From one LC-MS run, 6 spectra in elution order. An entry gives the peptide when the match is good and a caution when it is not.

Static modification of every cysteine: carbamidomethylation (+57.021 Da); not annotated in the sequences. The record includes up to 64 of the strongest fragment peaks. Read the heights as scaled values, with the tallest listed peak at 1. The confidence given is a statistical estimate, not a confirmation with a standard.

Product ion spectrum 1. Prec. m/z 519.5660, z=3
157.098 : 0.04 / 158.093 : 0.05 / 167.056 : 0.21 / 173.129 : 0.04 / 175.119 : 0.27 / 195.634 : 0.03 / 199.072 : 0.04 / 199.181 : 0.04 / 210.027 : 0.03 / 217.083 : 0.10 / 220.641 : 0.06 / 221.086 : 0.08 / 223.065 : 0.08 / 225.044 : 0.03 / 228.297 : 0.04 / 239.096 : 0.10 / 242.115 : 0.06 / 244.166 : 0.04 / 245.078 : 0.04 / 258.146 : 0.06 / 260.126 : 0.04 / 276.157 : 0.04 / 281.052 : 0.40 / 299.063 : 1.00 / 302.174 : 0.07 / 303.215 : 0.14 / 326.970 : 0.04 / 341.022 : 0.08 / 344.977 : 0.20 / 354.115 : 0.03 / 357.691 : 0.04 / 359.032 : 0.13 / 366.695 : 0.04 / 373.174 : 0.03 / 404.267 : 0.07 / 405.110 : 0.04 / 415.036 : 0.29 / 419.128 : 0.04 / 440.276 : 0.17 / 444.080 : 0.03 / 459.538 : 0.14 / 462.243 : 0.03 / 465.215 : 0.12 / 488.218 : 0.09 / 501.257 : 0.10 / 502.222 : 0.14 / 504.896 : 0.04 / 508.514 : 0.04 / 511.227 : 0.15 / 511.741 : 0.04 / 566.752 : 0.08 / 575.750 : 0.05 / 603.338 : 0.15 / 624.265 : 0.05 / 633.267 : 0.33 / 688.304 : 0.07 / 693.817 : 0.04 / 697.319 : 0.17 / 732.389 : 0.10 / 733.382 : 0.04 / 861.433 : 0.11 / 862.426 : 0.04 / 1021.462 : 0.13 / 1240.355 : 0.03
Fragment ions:
| m/z | ion |
|---|---|
| 175.119 | y1 |
| 303.215 | y2 |
| 440.276 | y3 |
| 220.641 | y3^2 |
| 603.338 | y4 |
| 302.174 | y4^2 |
| 732.389 | y5 |
| 366.695 | y5^2 |
| 861.433 | y6 |
| 1021.462 | y7 |
| 511.227 | y7^2 |
| 575.750 | y8^2 |
| 633.267 | y9^2 |
| 697.319 | y10^2 |
| 465.215 | y10^3 |
| 158.093 | y1-NH3 |
| 357.691 | y5-H2O^2 |
| 502.222 | y7-H2O^2 |
| 566.752 | y8-H2O^2 |
| 624.265 | y9-H2O^2 |
| 688.304 | y10-H2O^2 |
| 373.174 | int KDE |
| 405.110 | int DEC |
| 419.128 | int ECE |
Leading candidate: YKDECEEYHKR (prob. 0.99)

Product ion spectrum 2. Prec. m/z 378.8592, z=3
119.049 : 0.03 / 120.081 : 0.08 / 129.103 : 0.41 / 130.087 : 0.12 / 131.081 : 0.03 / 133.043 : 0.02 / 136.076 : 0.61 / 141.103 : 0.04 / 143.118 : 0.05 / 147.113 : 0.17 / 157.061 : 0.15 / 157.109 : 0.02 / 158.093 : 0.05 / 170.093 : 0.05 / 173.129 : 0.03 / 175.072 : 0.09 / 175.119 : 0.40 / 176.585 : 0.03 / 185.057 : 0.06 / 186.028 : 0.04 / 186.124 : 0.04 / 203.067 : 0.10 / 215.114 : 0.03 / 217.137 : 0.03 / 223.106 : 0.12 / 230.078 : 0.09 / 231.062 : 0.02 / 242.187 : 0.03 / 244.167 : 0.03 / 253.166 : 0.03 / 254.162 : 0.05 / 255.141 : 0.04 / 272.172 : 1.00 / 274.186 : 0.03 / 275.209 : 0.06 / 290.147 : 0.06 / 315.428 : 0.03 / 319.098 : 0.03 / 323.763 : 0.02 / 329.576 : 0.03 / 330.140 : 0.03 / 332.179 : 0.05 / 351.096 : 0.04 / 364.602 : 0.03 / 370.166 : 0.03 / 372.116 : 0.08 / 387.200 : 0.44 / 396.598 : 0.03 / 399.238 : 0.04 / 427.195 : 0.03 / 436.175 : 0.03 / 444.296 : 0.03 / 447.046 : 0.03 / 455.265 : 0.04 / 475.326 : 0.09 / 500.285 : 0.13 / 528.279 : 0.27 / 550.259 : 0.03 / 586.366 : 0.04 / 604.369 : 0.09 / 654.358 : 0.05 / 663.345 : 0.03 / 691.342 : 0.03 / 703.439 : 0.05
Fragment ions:
| m/z | ion |
|---|---|
| 147.113 | y1 |
| 275.209 | y2 |
| 475.326 | y4 |
| 604.369 | y5 |
| 703.439 | y6 |
| 203.067 | b2 |
| 129.103 | y1-H2O |
| 130.087 | y1-NH3 |
| 185.057 | b2-H2O |
| 175.072 | a2 |
Leading candidate: SDDNVESLKK (prob. 0.90)

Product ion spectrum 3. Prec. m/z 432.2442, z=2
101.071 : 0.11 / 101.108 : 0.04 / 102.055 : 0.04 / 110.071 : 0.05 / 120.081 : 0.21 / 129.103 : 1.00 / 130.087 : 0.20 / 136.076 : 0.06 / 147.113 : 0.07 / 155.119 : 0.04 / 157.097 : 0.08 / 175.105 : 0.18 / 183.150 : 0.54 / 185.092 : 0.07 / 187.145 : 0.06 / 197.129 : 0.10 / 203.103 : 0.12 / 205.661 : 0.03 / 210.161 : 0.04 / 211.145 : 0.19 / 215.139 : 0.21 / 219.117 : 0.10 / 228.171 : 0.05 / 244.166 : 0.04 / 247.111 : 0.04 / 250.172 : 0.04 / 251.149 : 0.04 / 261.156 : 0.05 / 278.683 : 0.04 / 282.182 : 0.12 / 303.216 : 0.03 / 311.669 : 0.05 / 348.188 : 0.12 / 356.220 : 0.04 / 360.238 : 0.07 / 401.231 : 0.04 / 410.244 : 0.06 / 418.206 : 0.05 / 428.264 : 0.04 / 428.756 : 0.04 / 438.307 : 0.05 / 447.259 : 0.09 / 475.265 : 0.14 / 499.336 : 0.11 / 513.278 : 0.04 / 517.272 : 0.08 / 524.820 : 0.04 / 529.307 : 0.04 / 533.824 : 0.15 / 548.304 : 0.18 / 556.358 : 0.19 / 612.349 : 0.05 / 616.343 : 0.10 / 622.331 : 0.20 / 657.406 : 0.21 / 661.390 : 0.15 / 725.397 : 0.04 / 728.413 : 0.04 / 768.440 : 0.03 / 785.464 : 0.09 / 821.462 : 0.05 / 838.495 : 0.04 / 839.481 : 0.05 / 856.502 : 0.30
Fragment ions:
| m/z | ion |
|---|---|
| 147.113 | y1 |
| 261.156 | y2 |
| 348.188 | y3 |
| 447.259 | y4 |
| 548.304 | y5 |
| 661.390 | y6 |
| 203.103 | b2 |
| 129.103 | y1-H2O |
| 130.087 | y1-NH3 |
| 185.092 | b2-H2O |
| 175.105 | a2 |
| 101.108 | imm K |
Leading candidate: TTLTVSNK (prob. 0.99)
Probably co-isolated: KVPIAQTGPVRK [z=3] - b2 228.171, y2 303.216, b4 438.307, y4 499.336, y5 556.358, y6 657.406, y7 785.464, y8 856.502

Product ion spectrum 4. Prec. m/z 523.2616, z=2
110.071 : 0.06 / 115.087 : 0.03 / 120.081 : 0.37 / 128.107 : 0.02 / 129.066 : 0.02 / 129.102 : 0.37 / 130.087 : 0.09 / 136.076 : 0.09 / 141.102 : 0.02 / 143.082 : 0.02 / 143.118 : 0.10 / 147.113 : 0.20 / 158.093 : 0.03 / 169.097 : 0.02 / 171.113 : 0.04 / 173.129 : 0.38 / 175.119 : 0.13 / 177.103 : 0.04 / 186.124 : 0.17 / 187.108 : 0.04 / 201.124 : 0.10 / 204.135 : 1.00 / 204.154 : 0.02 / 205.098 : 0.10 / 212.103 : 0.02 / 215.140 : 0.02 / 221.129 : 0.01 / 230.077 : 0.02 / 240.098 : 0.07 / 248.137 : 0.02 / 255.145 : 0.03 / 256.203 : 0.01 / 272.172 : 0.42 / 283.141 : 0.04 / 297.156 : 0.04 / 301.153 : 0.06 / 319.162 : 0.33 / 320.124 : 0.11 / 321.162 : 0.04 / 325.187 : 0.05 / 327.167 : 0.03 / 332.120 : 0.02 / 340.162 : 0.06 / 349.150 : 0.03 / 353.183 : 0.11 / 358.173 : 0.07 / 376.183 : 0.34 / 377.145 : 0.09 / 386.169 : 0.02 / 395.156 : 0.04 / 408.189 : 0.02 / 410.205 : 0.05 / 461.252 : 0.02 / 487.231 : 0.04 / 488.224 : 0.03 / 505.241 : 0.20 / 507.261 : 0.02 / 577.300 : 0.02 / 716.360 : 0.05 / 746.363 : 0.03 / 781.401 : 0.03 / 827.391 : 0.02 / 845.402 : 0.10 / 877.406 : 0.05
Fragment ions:
| m/z | ion |
|---|---|
| 175.119 | y1 |
| 272.172 | y2 |
| 716.360 | y6 |
| 845.402 | y7 |
| 201.124 | b2 |
| 158.093 | y1-NH3 |
| 255.145 | y2-NH3 |
| 827.391 | y7-H2O |
| 173.129 | a2 |
Leading candidate: TVESLEDPR (prob. 0.98)

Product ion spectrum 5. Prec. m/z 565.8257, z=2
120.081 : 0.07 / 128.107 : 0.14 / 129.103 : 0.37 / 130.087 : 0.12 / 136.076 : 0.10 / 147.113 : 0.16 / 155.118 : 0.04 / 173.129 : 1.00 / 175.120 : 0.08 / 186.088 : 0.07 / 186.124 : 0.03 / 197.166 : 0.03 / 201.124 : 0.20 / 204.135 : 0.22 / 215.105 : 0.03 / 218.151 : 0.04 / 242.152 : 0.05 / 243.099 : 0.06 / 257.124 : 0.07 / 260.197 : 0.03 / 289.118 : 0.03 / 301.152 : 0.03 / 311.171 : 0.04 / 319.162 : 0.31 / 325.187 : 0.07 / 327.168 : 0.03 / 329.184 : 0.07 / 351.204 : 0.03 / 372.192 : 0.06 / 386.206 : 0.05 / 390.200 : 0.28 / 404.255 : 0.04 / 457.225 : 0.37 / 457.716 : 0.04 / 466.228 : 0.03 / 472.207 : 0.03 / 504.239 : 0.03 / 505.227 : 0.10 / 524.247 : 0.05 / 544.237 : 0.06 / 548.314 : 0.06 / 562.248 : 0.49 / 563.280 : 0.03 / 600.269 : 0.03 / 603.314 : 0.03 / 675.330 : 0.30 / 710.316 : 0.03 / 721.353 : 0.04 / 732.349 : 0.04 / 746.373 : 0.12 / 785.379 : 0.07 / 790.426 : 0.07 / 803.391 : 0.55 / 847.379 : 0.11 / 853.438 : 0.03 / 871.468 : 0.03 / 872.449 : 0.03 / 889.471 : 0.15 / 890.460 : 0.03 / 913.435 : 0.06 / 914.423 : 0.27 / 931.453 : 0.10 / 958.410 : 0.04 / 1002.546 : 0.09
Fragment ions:
| m/z | ion |
|---|---|
| 147.113 | y1 |
| 260.197 | y2 |
| 404.255 | y4 |
| 889.471 | y8 |
| 1002.546 | y9 |
| 871.468 | b8 |
| 129.103 | y1-H2O |
| 130.087 | y1-NH3 |
| 872.449 | y8-NH3 |
| 853.438 | b8-H2O |
Leading candidate: KLNEELGSLK (prob. 0.80); or KLEQEVSGLK (prob. 0.10)

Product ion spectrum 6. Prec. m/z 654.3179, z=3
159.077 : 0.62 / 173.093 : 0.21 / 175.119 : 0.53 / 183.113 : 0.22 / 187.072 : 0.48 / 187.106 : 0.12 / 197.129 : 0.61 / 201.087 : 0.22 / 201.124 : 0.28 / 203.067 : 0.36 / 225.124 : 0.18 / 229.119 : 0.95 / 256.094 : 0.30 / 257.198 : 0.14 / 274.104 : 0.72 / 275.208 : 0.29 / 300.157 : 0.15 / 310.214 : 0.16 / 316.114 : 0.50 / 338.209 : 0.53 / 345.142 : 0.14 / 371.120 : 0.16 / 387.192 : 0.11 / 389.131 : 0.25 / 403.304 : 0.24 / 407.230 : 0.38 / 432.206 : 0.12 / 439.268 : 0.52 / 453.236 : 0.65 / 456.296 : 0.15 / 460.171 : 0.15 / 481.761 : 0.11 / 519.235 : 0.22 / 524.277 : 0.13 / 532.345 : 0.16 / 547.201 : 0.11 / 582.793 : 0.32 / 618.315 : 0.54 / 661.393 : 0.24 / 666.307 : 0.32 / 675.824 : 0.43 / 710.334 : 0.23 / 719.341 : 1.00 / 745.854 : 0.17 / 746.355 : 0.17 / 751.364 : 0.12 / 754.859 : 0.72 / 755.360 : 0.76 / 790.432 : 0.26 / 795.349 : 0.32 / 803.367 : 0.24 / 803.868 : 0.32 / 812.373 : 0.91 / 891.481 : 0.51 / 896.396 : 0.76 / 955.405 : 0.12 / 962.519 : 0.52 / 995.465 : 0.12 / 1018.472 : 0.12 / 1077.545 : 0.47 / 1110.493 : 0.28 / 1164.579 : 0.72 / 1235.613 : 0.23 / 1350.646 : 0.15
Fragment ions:
| m/z | ion |
|---|---|
| 275.208 | y2 |
| 403.304 | y3 |
| 532.345 | y4 |
| 661.393 | y5 |
| 790.432 | y6 |
| 891.481 | y7 |
| 962.519 | y8 |
| 481.761 | y8^2 |
| 1077.545 | y9 |
| 1164.579 | y10 |
| 582.793 | y10^2 |
| 1235.613 | y11 |
| 618.315 | y11^2 |
| 1350.646 | y12 |
| 675.824 | y12^2 |
| 719.341 | y13^2 |
| 754.859 | y14^2 |
| 812.373 | y15^2 |
| 225.124 | b2 |
| 338.209 | b3 |
| 453.236 | b4 |
| 524.277 | b5 |
| 257.198 | y2-H2O |
| 710.334 | y13-H2O^2 |
| 745.854 | y14-H2O^2 |
| 803.367 | y15-H2O^2 |
| 197.129 | a2 |
| 310.214 | a3 |
| 159.077 | int AS |
| 173.093 | int AT |
| 187.072 | int DA |
| 201.124 | int LD-CO |
| 203.067 | int SD |
| 229.119 | int LD |
| 256.094 | int DAS-H2O |
| 274.104 | int DAS |
| 300.157 | int LDA |
| 345.142 | int ASDA |
| 389.131 | int DASD |
| 746.355 | y14-H2O^2 isotope |
| 755.360 | y14^2 isotope |
| 803.868 | y15-H2O^2 isotope |
Leading candidate: (-17.03)-QLLDASDASDATEEEKKK (prob. 0.99)

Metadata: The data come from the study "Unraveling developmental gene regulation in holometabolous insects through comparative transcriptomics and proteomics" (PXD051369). Origin (species): Bombyx mori. Recorded for this sample: material: whole animal; time: pupa, day 3 post-pupation; stage: pupa. Protease: trypsin. The peptide ions were fragmented by HCD; the mass spectrometer was Orbitrap Exploris 480.